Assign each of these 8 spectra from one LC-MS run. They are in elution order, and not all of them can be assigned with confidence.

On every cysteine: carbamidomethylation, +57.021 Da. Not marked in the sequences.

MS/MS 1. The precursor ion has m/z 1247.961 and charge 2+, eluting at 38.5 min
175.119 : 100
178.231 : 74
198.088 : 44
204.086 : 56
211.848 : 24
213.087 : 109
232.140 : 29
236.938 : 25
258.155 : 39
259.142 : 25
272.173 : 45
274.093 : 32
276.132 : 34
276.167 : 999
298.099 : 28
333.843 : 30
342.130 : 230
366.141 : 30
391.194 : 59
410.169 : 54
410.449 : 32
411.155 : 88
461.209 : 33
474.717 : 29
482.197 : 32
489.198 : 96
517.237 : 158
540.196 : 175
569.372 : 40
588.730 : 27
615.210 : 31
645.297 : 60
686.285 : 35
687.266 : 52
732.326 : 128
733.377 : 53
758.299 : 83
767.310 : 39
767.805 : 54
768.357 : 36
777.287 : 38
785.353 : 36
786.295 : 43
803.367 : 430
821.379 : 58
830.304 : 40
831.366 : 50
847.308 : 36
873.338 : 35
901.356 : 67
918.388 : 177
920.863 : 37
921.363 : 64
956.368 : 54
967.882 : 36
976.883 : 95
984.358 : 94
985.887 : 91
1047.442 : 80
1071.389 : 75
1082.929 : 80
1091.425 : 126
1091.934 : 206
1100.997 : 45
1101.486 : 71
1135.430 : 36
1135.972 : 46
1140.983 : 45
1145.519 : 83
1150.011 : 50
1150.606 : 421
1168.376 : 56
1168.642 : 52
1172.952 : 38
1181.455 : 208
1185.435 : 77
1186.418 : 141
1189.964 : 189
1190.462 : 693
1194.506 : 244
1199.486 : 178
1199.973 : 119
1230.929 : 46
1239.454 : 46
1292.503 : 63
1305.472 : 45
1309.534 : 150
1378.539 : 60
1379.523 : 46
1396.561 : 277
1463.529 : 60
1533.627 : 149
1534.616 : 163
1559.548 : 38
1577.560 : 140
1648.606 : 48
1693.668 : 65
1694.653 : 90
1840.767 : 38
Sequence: QSPDEFCHSDFEDASQGS[+79.9663]DTR
Match confidence: 99%
Chemical formula: C97H140N29O45PS | Intensity explained: 53%
Annotated peaks: 175.119 y1 | 198.088 b2-H2O | 213.087 int. PD | 258.155 y2-H2O | 259.142 y2-NH3 | 276.167 y2 | 298.099 int. CH | 342.130 int. PDE | 391.194 y3 | 410.169 b4-H2O | 411.155 b4-NH3 | 489.198 int. PDEF | 517.237 y5-H3PO4 | 540.196 b5-NH3 | 615.210 y5 | 645.297 y6-H3PO4 | 686.285 b6-H2O | 687.266 b6-NH3 | 732.326 y7-H3PO4 | 767.310 y14-H3PO4++ | 767.805 y14-H3PO4++ iso1 | 803.367 y8-H3PO4 | 830.304 y7 | 918.388 y9-H3PO4 | 920.863 y16-H3PO4++ | 921.363 y16-H3PO4++ iso1 | 984.358 b8-NH3 | 1047.442 y10-H3PO4 | 1071.389 b9-NH3 | 1091.425 y19-H3PO4++ | 1091.934 y19-H3PO4++ iso1 | 1185.435 b10-H2O | 1186.418 b10-NH3 | 1194.506 y11-H3PO4 | 1239.454 precursor-NH3++ | 1309.534 y12-H3PO4 | 1396.561 y13-H3PO4 | 1533.627 y14-H3PO4 | 1577.560 b13-NH3

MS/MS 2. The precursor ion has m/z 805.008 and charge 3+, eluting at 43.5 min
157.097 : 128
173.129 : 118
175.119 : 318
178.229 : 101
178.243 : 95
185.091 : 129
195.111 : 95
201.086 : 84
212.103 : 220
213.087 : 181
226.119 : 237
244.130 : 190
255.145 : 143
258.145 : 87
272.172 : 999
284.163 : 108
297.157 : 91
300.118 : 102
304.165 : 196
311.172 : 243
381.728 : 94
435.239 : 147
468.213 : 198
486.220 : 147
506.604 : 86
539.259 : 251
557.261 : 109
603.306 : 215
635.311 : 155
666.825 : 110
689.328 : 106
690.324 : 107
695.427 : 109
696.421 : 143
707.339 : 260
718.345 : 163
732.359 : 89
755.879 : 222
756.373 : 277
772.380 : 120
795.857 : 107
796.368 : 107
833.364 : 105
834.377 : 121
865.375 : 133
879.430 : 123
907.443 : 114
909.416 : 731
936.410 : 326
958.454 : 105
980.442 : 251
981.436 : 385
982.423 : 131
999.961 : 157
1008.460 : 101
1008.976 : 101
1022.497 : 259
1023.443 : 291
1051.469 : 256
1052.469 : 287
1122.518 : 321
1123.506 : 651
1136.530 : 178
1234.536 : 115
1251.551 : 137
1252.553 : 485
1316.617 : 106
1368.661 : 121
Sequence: SPDPERSS[+79.9663]PPM[+15.9949]LSADDAEYPR
Match confidence: 85%
Next best: SPDPERS[+79.9663]SPPM[+15.9949]LSADDAEYPR (confidence 10%)
The peaks do not settle the modification site.
Chemical formula: C97H150N27O41PS | Intensity explained: 27%
Annotated peaks for the first candidate: 157.097 a2 | 175.119 y1 | 185.091 b2 | 255.145 y2-NH3 | 272.172 y2 | 300.118 b3 | 435.239 y3 | 468.213 b9-H3PO4++ | 635.311 y5 | 690.324 b13-H3PO4++ | 865.375 y7 | 936.410 y8 | 1008.460 y18-H3PO4++ | 1023.443 y9 | 1136.530 y10 | 1316.617 y12-CH4SO

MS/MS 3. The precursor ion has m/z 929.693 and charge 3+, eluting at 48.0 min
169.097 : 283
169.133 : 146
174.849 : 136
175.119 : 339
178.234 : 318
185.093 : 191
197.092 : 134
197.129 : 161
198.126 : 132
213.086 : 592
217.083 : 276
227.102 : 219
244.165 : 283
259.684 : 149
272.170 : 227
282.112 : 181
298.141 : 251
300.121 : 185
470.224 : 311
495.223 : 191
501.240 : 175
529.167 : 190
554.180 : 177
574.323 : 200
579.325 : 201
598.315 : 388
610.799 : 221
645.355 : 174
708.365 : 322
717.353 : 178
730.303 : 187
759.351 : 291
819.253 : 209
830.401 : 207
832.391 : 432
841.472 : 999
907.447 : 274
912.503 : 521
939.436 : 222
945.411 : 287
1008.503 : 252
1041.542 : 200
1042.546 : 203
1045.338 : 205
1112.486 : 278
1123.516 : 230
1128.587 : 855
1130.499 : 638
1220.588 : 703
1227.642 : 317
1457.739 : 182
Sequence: S[+79.9663]CEEESDPEPDPDPDTQAEAYVAR
Match confidence: 85%
Next best: SCEEES[+79.9663]DPEPDPDPDTQAEAYVAR (confidence 5%)
The peaks do not settle the modification site.
Chemical formula: C110H164N29O52PS | Intensity explained: 20%
Annotated peaks for the first candidate: 175.119 y1 | 579.325 y5 | 610.799 y11++ | 708.365 y6 | 819.253 b7-H3PO4 | 907.447 y8 | 1008.503 y9 | 1045.338 b9-H3PO4 | 1123.516 y10 | 1220.588 y11

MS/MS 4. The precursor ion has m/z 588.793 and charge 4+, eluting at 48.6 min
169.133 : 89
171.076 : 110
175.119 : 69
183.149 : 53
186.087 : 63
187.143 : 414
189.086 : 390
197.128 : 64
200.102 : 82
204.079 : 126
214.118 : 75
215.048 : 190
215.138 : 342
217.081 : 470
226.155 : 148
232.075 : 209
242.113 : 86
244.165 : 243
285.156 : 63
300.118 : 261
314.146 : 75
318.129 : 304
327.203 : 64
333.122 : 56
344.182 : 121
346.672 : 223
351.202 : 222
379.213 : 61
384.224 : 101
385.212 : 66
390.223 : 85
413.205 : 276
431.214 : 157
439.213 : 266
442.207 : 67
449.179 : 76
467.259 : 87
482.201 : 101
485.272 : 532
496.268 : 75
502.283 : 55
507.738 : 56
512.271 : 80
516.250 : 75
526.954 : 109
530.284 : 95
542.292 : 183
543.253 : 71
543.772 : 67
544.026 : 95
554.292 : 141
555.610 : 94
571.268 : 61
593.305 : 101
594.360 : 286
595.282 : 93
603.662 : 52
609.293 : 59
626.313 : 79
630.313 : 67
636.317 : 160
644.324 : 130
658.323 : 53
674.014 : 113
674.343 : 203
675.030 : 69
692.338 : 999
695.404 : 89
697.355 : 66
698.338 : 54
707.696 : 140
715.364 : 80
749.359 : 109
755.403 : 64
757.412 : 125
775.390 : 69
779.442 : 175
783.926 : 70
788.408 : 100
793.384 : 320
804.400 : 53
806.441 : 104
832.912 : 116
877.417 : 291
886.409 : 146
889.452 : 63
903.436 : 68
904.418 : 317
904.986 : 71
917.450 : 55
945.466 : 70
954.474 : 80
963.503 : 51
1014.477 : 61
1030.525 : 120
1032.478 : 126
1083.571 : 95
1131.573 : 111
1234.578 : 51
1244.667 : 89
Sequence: ACTLELGPHQSPALPKS[+79.9663]PPGSK
Match confidence: 90%
Chemical formula: C99H163N28O34PS | Intensity explained: 27%
Annotated peaks: 204.079 a2 | 232.075 b2 | 242.113 int. PGS | 318.129 y6-NH3++ | 333.122 b3 | 344.182 int. TLE | 390.223 y8-H3PO4++ | 439.213 y8++ | 467.259 y5-H2O | 485.272 y5 | 554.292 y6-H3PO4 | 555.610 y16+++ | 593.305 y17+++ | 636.317 y18+++ | 674.014 y19+++ | 674.343 y19+++ iso1 | 707.696 y20+++ | 779.442 y8-H3PO4 | 783.926 y16-H3PO4++ | 804.400 y15++ | 832.912 y16++ | 877.417 y8 | 889.452 y17++ | 904.986 y18-H3PO4++ | 945.466 y18-NH3++

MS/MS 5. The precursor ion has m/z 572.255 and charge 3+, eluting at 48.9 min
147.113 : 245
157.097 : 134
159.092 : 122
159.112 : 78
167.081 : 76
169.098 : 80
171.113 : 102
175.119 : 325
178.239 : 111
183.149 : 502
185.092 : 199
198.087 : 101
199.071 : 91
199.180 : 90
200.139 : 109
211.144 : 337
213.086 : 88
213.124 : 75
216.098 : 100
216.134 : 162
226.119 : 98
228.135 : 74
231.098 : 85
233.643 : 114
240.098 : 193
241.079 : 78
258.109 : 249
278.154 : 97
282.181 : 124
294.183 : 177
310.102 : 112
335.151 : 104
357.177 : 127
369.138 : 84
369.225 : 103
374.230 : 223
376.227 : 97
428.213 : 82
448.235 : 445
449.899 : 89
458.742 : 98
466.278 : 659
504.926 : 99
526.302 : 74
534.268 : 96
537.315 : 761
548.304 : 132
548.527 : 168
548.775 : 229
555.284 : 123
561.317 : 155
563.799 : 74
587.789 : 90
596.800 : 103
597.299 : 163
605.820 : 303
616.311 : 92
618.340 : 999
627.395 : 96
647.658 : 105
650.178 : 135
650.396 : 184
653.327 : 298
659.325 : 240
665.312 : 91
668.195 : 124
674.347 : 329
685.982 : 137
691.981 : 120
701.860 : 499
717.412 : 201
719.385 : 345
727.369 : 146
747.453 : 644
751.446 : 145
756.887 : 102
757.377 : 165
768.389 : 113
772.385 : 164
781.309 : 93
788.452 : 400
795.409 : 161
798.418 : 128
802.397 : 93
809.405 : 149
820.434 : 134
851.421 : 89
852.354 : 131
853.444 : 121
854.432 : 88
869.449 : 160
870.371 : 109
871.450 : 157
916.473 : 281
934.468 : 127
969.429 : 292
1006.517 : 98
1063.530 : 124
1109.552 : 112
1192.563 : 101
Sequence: SPS[+79.9663]DNSLNTTGIICR
Match confidence: 45%
Next best: S[+79.9663]PSDNSLNTTGIICR (confidence 40%); SPSDNS[+79.9663]LNTTGIICR (confidence 10%)
The peaks do not settle the modification site.
Annotated peaks for the first candidate: 157.097 a2 | 167.081 b2-H2O | 175.119 y1 | 185.092 b2 | 335.151 y2 | 369.138 b4-H3PO4 | 448.235 y3 | 458.742 y8-H2O++ | 561.317 y4 | 616.311 y11-NH3++ | 618.340 y5 | 650.178 b6-H2O | 668.195 b6 | 719.385 y6 | 820.434 y7 | 916.473 y8-H2O | 934.468 y8

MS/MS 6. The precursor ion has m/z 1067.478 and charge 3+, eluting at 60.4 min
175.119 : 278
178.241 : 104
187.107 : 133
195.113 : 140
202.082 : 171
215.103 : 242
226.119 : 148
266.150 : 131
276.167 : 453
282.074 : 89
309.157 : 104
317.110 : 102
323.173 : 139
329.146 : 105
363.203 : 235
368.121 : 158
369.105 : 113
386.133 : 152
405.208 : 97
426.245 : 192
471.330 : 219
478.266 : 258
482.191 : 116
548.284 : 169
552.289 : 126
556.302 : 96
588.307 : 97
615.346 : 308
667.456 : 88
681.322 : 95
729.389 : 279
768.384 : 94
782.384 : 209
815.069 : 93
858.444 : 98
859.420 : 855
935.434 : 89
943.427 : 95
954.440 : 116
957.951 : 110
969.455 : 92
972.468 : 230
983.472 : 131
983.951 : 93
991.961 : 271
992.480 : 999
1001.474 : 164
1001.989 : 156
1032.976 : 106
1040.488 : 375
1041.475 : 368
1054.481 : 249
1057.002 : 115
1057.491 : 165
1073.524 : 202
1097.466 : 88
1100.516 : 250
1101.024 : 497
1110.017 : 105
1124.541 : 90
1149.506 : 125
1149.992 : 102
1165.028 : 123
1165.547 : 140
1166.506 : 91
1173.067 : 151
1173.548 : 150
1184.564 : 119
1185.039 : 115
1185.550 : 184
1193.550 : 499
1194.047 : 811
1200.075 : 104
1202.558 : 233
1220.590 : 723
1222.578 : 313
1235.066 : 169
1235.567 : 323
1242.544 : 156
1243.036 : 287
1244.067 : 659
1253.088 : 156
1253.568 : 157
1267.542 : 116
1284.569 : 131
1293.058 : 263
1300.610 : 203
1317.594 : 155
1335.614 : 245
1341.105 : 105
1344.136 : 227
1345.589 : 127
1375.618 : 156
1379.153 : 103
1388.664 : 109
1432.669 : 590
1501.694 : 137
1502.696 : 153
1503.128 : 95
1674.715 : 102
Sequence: VDNSSLTGESEPQTRS[+79.9663]PDFTNENPLETR
Match confidence: 95%
Chemical formula: C128H203N38O56P | Intensity explained: 51%
Annotated peaks: 175.119 y1 | 187.107 a2 | 202.082 int. NS | 215.103 b2 | 226.119 int. PQ | 276.167 y2 | 317.110 int. DNS | 329.146 b3 | 405.208 y3 | 615.346 y5 | 729.389 y6 | 972.468 y8 | 992.480 y17-H3PO4++ | 1041.475 y17++ | 1057.002 y18-H3PO4++ | 1073.524 y9 | 1097.466 y18-NH3++ | 1100.516 y19-H3PO4++ | 1101.024 y19-H3PO4++ iso1 | 1149.506 y19++ | 1165.028 y20-H3PO4++ | 1193.550 y21-H3PO4++ | 1194.047 y21-H3PO4++ iso1 | 1220.590 y10 | 1242.544 y21++ | 1243.036 y21++ iso1 | 1244.067 y22-H3PO4++ | 1293.058 y22++ | 1300.610 y23-H3PO4++ | 1317.594 y11-H2O | 1335.614 y11 | 1341.105 y23-NH3++ | 1344.136 y24-H3PO4++ | 1432.669 y12 | 1501.694 y13-H3PO4 | 1502.696 y13-H3PO4 iso1

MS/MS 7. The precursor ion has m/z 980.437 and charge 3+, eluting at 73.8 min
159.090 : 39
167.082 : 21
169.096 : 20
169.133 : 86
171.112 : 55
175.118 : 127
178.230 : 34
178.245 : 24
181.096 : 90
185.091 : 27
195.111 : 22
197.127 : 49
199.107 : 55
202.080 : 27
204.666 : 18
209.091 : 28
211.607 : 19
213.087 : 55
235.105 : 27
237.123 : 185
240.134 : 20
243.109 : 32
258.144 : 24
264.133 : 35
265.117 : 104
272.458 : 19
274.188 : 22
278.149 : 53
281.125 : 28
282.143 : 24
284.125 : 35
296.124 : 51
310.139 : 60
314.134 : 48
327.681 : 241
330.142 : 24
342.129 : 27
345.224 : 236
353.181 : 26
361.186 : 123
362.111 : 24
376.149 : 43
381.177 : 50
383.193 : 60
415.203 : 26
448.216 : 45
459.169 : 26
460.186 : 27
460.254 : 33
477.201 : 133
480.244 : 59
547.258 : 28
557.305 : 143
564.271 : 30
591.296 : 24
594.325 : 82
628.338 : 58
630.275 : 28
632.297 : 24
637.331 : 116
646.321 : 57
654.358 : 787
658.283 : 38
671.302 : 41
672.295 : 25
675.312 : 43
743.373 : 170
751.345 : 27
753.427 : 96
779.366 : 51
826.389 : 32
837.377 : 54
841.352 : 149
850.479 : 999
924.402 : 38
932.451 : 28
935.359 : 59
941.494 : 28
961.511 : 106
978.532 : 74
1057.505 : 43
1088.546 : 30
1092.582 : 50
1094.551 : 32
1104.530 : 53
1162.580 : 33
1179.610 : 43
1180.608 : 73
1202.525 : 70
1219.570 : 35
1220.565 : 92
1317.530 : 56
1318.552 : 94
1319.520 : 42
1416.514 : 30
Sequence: TYET[+79.9663]PPPS[+79.9663]PGLDPTFSNQPVPPDAVR
Match confidence: 90%
Next best: T[+79.9663]YETPPPS[+79.9663]PGLDPTFSNQPVPPDAVR (confidence 5%)
The peaks do not settle the modification site.
Chemical formula: C125H189N31O47P2 | Intensity explained: 68%
Annotated peaks for the first candidate: 169.133 int. PV-CO | 171.112 int. GL | 175.118 y1 | 181.096 int. PT-H2O | 185.091 int. DP-CO | 197.127 int. PV | 199.107 int. PT | 202.080 int. SN | 213.087 int. DP | 237.123 a2 | 243.109 int. NQ | 265.117 b2 | 274.188 y2 | 284.125 int. PDA | 296.124 int. DPT-H2O | 310.139 int. PPD | 314.134 int. DPT | 327.681 y6++ | 330.142 int. SNQ | 345.224 y3 | 362.111 int. PPS[+79.9663] | 376.149 b3-H2O | 381.177 int. PPDA | 383.193 int. PGLD | 460.254 y4 | 477.201 b4-H3PO4 | 480.244 int. PGLDP | 557.305 y5 | 637.331 y6-NH3 | 654.358 y6 | 671.302 b6-H3PO4 | 675.312 int. PTFSNQ | 753.427 y7 | 850.479 y8 | 935.359 b8-H3PO4 | 961.511 y9-NH3 | 978.532 y9 | 1092.582 y10 | 1162.580 y11-NH3 | 1179.610 y11 | 1202.525 b11-H3PO4 | 1317.530 b12-H3PO4

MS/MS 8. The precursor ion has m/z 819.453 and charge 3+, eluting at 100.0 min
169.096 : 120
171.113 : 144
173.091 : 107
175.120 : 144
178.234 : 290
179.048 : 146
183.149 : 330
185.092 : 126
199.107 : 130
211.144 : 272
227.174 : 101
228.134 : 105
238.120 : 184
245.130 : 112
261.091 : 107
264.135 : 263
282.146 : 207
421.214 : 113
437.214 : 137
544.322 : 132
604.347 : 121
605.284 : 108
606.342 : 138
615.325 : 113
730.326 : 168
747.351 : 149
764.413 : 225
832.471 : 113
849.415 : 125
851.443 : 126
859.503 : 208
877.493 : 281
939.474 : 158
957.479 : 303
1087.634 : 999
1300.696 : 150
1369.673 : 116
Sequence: QLQS[+79.9663]PLPLPTTLPLLSASIASTK
Match confidence: 90%
Chemical formula: C108H187N26O36P | Intensity explained: 54%
Annotated peaks: 171.113 int. PT-CO | 183.149 int. PL-CO | 199.107 int. PT | 211.144 int. PL | 227.174 int. LL | 544.322 y11++ | 606.342 y6 | 730.326 b6-NH3 | 747.351 b6 | 764.413 y8 | 859.503 b8-H3PO4 | 877.493 y9 | 939.474 b8-H2O | 957.479 b8 | 1087.634 y11

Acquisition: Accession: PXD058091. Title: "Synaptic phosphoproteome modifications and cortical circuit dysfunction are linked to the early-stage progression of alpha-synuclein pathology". In terms of species, the sample is from Mus musculus. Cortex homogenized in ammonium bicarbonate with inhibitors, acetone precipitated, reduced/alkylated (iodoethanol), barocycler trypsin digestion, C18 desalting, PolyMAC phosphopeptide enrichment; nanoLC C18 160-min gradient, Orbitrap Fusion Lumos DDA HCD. Sample details: strain: C57; material: sensorimotor cortex homogenate; treatment: alpha-synuclein preformed fibrils; time: 3 months post-injection; extract: phosphopeptide enrichment (PolyMAC). Proteolysis was carried out with trypsin. Instrument = Orbitrap Fusion Lumos; fragmentation = HCD.